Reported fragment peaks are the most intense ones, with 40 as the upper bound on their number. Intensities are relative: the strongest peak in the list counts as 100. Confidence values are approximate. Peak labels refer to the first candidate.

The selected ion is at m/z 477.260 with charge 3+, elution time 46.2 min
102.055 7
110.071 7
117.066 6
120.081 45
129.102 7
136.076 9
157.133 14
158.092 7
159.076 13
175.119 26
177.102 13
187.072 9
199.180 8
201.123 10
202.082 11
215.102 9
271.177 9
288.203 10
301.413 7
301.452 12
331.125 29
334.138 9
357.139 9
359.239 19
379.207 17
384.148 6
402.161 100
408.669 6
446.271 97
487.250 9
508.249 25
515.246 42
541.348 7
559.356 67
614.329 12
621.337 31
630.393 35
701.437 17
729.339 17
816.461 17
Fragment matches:
y1 +R: 175.119
y2 +L: 288.203
y3 +A: 359.239
y4 +S: 446.271
y5 +L: 559.356
y6 +A: 630.393
y7 +A: 701.437
y8 +D: 816.461
b2 +[Carbamidomethyl]-SG: 202.082
b3 +E: 331.125
b4 +A: 402.161
b5 +I: 515.246
b7 +VD: 729.339
y1-NH3: 158.092
y2-NH3: 271.177
y5-H2O: 541.348
b4-H2O: 384.148
a1: 117.066
a5: 487.250
int SA: 159.076
int GE: 187.072
int LS: 201.123
int VD: 215.102
imm(E): 102.055
Best match: [Carbamidomethyl]-SGEAIVDAALSALR
How sure: moderate

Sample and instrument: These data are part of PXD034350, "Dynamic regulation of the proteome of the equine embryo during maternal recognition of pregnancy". This sample is of Equus caballus origin. The sample: material: embryo (conceptus). The enzyme used for digestion was trypsin. For these measurements the instrument was Q Exactive HF and fragmentation was done by HCD.